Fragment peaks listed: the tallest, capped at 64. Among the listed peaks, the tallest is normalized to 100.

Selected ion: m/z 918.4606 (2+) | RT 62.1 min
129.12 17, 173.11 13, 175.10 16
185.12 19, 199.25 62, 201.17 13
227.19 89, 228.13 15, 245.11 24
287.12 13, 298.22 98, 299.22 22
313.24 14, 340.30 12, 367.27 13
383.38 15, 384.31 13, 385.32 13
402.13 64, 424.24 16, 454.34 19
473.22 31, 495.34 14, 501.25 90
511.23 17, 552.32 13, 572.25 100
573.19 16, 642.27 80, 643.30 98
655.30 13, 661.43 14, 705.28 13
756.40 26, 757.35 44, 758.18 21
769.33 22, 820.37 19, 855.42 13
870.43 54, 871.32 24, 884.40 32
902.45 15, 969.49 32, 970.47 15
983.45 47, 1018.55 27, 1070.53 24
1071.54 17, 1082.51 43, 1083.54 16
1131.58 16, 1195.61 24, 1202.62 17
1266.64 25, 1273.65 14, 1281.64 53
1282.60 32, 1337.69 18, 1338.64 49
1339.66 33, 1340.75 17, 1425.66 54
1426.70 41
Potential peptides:
  IIALSGPNTVIDFC[Carbamidomethyl]C[Carbamidomethyl]R - 99%
Mass error: -0.2 ppm
Bonds covered: 12 of 15
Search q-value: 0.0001
Stretches of unproven order: P7-N8
Labelled peaks:
175.10 → y1
199.25 → a2
227.19 → b2
298.22 → b3
383.38 → a4
495.34 → y3
642.27 → y4
757.35 → y5
758.18 → y5+i
870.43 → y6
871.32 → y6+i
969.49 → y7
970.47 → y7+i
1070.53 → y8
1071.54 → y8+i
1281.64 → y10
1282.60 → y10+i
1338.64 → y11
1339.66 → y11+i
1425.66 → y12
1426.70 → y12+i

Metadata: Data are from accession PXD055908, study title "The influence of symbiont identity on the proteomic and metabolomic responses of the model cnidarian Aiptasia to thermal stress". The sample comes from Exaiptasia diaphana. Recorded for this sample: material: host tissue fraction (symbionts removed). Cleaved with trypsin. The mass spectrometer used was Orbitrap Fusion Lumos, with HCD as the fragmentation method. Fragments were measured at unit resolution, so match them within 0.5 m/z.